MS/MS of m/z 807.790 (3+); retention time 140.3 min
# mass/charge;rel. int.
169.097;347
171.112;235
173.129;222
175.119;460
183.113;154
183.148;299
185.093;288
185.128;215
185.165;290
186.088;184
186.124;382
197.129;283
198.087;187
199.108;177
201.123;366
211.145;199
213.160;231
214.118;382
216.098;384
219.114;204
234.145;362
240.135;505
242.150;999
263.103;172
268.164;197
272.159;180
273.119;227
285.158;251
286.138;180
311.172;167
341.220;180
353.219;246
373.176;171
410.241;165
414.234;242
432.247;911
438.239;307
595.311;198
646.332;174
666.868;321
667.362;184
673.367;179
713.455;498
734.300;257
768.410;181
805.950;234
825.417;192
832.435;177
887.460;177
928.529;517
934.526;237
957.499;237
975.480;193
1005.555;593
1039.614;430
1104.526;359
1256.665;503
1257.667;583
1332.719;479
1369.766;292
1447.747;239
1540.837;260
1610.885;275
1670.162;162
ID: GAIVNVASVAGLIGGHPSLLYPTSK (90%)
Mods: none | Molecular formula: C110H181N29O32 | Explained intensity: 33% | Cleavages seen: 10 of 24 | Species: Cupriavidus metallidurans | Order taken from the database: G1-I3, N5-V6, A7-V9, A10-L12, G14-H16, P17-L20, P22-T23, S24-K25
Assigned peaks:
234.145  y2
242.150  b3
285.158  int NVA
286.138  int PTS
341.220  b4
414.234  y4-18
432.247  y4
438.239  b5-17
595.311  y5
805.950  y16(2+)
934.526  y19(2+)
1005.555  y9
1256.665  y12
1257.667  y12+i
1369.766  y13
1610.885  y16

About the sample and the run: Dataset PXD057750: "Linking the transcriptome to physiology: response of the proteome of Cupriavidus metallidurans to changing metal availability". Biological source: Cupriavidus metallidurans CH34. Sample conditions: medium: Tris-buffered mineral salt medium with sodium gluconate. enzyme=trypsin. MS instrument: Orbitrap Exploris 480 | fragmentation: HCD.